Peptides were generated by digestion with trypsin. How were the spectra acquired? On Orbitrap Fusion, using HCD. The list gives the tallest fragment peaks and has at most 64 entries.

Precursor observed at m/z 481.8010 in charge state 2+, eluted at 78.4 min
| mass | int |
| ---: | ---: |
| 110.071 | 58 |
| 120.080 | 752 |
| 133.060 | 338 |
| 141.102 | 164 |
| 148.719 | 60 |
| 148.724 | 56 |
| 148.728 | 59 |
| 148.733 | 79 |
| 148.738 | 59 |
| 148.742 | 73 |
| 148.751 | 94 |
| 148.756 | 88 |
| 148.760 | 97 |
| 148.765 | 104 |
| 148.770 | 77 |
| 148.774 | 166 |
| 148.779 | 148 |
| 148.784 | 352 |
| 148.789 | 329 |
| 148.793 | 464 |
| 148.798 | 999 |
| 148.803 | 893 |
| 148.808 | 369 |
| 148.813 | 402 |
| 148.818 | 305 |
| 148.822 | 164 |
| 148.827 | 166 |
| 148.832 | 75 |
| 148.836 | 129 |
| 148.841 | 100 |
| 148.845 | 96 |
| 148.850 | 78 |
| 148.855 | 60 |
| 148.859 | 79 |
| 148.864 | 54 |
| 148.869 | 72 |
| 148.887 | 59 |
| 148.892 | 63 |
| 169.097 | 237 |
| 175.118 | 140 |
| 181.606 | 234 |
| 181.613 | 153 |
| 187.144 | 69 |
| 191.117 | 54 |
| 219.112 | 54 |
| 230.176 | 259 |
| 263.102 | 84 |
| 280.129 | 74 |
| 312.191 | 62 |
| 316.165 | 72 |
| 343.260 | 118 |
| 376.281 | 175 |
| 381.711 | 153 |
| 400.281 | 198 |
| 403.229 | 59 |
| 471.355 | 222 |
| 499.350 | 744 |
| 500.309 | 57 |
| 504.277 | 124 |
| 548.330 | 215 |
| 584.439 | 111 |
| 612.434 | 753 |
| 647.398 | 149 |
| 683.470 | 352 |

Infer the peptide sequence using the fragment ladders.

The neutral mass of the precursor (m/z 481.8010, 2+) is 961.587 Da.

b ions: N-terminus first, starting mass one proton (1.007):
b1 343.260: +342.253 = L/I with the terminal +229.16
b2 400.281: +57.021 = G
b3 499.350: +99.069 = V
b4 612.434: +113.084 = L/I
b5 683.470: +71.036 = A
Step from the last b ion to MH+ less water: 261.11 = a gap, perhaps F + N

From these steps alone: (tmt)-LGVLA<gap 261.11>. Leu and Ile weigh the same, so both are written L.

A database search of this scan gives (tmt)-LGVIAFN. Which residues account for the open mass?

FN accounts for the 261.11 gap (calc. 261.111).
The peptide's calculated mass is 961.580 Da.

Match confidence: 0.95
Annotated peaks: 612.434 (b4); 120.080 (Imm-F); 499.350 (b3); 683.470 (b5); 133.060 (y1); 471.355 (a3); 400.281 (b2); 343.260 (b1); 584.439 (a4); 263.102 (y2-17); 280.129 (y2)